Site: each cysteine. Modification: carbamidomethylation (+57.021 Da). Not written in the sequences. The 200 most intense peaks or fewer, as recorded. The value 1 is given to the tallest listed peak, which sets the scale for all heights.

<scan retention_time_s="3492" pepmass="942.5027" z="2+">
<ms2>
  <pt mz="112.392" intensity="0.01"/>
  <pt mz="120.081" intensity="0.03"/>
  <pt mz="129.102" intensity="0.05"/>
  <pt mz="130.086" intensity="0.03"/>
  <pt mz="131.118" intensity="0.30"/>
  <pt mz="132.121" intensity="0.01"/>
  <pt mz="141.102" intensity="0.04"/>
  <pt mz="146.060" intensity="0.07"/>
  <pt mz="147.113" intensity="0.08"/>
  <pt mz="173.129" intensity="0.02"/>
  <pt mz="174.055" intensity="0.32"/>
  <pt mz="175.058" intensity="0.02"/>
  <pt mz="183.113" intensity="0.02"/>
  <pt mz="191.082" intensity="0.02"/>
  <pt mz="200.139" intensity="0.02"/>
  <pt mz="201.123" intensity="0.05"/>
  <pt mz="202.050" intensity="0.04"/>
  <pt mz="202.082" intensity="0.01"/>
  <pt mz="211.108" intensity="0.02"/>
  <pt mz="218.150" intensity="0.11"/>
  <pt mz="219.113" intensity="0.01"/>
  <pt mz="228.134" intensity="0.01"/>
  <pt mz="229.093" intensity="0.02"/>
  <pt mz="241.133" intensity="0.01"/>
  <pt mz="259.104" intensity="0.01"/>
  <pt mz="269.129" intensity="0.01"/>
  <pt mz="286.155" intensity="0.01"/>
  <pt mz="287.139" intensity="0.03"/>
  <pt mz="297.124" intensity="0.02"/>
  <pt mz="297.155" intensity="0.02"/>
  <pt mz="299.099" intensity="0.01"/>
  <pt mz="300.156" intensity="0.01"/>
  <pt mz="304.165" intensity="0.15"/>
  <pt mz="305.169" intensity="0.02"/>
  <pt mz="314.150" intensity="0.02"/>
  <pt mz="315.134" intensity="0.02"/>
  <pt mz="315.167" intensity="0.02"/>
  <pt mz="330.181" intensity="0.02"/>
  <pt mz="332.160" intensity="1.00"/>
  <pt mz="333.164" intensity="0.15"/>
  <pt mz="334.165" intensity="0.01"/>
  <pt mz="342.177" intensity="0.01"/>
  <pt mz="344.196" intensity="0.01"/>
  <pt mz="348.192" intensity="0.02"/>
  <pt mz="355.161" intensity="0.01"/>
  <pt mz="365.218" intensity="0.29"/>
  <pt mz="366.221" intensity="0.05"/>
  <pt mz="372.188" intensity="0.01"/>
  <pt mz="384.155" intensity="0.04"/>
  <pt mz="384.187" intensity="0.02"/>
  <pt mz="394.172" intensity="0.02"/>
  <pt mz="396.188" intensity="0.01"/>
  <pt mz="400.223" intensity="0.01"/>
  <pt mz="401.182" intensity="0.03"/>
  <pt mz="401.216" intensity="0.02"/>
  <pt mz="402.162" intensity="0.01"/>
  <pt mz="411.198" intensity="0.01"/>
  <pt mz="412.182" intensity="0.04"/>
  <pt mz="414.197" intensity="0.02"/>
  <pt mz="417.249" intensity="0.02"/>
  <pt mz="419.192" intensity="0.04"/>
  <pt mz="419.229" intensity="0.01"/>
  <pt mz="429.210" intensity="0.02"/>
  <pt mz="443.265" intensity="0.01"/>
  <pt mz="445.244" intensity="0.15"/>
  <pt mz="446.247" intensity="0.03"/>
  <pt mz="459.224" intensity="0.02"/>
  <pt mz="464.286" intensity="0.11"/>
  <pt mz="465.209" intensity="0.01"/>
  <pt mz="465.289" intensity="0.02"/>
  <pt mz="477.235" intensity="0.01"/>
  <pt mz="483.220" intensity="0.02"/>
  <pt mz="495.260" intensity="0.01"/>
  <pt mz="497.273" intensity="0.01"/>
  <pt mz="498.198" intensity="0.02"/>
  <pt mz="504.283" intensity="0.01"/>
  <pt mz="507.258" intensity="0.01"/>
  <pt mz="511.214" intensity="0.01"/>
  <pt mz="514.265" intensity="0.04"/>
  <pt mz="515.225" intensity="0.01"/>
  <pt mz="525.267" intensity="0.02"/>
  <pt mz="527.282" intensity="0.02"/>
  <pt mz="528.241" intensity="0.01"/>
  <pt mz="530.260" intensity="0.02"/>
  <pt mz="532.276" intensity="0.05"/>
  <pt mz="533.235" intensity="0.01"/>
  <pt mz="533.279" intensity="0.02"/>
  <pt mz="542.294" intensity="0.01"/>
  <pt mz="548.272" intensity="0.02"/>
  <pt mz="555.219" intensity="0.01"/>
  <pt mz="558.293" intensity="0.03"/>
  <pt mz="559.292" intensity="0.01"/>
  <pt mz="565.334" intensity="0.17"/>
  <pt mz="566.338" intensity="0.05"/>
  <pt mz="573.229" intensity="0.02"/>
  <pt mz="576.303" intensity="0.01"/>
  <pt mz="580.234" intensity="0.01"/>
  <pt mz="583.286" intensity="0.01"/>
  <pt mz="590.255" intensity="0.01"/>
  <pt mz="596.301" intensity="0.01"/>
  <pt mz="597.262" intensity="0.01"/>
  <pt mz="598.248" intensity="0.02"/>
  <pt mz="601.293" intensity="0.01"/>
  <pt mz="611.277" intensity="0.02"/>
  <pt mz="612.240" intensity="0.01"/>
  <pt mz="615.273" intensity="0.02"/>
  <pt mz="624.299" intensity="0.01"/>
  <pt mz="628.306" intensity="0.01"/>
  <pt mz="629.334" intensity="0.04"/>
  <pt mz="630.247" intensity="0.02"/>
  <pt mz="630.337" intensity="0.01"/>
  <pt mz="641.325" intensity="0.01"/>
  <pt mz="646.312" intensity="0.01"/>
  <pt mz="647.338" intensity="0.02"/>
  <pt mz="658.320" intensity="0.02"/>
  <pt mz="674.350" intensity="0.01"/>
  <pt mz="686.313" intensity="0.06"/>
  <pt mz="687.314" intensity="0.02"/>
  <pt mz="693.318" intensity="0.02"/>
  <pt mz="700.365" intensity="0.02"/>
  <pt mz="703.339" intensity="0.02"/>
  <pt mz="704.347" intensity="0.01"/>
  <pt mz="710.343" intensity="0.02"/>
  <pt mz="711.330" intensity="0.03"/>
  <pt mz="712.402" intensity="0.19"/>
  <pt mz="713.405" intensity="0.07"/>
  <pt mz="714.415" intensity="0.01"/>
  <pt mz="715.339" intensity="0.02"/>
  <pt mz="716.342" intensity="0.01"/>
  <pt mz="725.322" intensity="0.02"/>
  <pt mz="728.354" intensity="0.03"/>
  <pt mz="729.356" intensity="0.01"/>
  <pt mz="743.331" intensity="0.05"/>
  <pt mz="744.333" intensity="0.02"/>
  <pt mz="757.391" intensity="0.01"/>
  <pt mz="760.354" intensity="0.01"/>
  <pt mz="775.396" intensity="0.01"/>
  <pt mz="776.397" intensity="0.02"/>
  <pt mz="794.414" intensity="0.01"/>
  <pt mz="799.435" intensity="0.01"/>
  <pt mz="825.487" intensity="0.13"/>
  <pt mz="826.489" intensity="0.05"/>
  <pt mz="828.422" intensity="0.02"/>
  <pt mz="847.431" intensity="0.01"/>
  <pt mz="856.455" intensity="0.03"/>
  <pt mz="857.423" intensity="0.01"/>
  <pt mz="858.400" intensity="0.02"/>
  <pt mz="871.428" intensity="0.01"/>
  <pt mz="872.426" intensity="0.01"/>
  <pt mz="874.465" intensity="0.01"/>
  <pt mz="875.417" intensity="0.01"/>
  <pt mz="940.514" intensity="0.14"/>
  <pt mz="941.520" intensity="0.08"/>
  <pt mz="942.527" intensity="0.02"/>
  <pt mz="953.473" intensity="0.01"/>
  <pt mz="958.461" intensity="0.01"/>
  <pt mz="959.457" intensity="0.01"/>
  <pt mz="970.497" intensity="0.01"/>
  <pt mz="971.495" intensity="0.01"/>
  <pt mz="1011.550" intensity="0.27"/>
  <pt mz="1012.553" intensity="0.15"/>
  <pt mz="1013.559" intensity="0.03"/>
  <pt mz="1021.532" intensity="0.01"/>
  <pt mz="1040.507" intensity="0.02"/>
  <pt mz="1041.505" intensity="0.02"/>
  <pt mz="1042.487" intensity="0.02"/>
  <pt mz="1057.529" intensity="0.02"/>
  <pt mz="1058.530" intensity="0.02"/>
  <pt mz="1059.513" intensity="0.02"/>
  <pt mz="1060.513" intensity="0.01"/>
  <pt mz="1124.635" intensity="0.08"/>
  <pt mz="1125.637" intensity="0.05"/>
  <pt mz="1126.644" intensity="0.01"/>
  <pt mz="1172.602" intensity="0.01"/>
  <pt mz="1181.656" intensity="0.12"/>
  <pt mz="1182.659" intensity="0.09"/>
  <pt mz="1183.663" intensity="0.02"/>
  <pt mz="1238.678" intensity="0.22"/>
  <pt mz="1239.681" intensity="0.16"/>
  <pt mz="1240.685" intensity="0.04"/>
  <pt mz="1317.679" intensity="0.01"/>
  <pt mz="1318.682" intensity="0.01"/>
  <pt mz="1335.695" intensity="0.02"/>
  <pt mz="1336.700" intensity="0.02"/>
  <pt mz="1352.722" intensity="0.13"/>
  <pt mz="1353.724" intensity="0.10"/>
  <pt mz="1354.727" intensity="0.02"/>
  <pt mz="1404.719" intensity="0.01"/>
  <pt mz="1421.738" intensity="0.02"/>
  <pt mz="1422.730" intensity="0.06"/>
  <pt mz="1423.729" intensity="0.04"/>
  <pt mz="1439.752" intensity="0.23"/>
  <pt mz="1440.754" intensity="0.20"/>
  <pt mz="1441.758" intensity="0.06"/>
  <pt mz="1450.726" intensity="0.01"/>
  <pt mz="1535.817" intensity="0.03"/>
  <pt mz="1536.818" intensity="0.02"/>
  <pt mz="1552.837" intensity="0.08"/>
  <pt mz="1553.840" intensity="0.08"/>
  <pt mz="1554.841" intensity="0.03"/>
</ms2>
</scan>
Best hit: LW[Dioxidation]ISNGGLADIFTVFAK (fairly confident)
Modified residues: dioxidation on W2
Chemical formula: C89H134N20O25
Precursor mass error: +4.2 ppm
Matched intensity: 72%
Bonds covered: 15 of 16
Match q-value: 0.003
Organism: Homo sapiens
Neutral mass: 1882.991 Da
Fragment ions: Imm-F = 120.081; y1-H2O = 129.102; y1-NH3 = 130.086; y1 = 147.113; y2-H2O = 200.139; y2-NH3 = 201.123; int(SN) = 202.082; y2 = 218.150; int(FA) = 219.113; int(GGL) = 228.134; int(NGG) = 229.093; int(SNG) = 259.104; int(ISN-H2O) = 297.155; int(LAD) = 300.156; a2 = 304.165; a2 isotope = 305.169; b2-H2O = 314.150; int(ISN) = 315.167; b2 = 332.160; b2 isotope = 333.164; b2 2nd isotope = 334.165; int(NGGL) = 342.177; y3-NH3 = 348.192; y3 = 365.218; y3 isotope = 366.221; int(ISNG) = 372.188; int(W[Dioxidation]IS-H2O) = 401.182; a3 = 417.249; int(W[Dioxidation]IS) = 419.192; int(TVFA) = 419.229; b3 = 445.244; b3 isotope = 446.247; y4 = 464.286; y4 isotope = 465.289; int(DIFT) = 477.235; int(FTVF) = 495.260; y9-H2O 2+ = 497.273; a4 = 504.283; b4-H2O = 514.265; b4 = 532.276; int(W[Dioxidation]ISN) = 533.235; b4 isotope = 533.279; y5 = 565.334; y5 isotope = 566.338; b5-H2O = 628.306; b6-NH3 = 686.313; b6-NH3 isotope = 687.314; b6 = 703.339; b6 isotope = 704.347; y6 = 712.402; y6 isotope = 713.405; y6 2nd isotope = 714.415; b7-NH3 = 743.331; b7-NH3 isotope = 744.333; y7 = 825.487; y7 isotope = 826.489; y8 = 940.514; y8 isotope = 941.520; y8 2nd isotope = 942.527; y9 = 1011.550; y9 isotope = 1012.553; y9 2nd isotope = 1013.559; b10-NH3 = 1042.487; b10 = 1059.513; b10 isotope = 1060.513; y10 = 1124.635; y10 isotope = 1125.637; y10 2nd isotope = 1126.644; b11 = 1172.602; y11 = 1181.656; y11 isotope = 1182.659; y11 2nd isotope = 1183.663; y12 = 1238.678; y12 isotope = 1239.681; y12 2nd isotope = 1240.685; y13-NH3 = 1335.695; y13-NH3 isotope = 1336.700; y13 = 1352.722; y13 isotope = 1353.724; y13 2nd isotope = 1354.727; y14-H2O = 1421.738; y14-NH3 = 1422.730; y14-NH3 isotope = 1423.729; y14 = 1439.752; y14 isotope = 1440.754; y14 2nd isotope = 1441.758; y15-NH3 = 1535.817; y15-NH3 isotope = 1536.818; y15 = 1552.837; y15 isotope = 1553.840; y15 2nd isotope = 1554.841

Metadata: Taxon: Homo sapiens. Sample conditions: material: right atrium biopsy; clinical group: mitral valve regurgitation; fraction: 7. Digestion protease: trypsin. Measured on Q Exactive (HCD).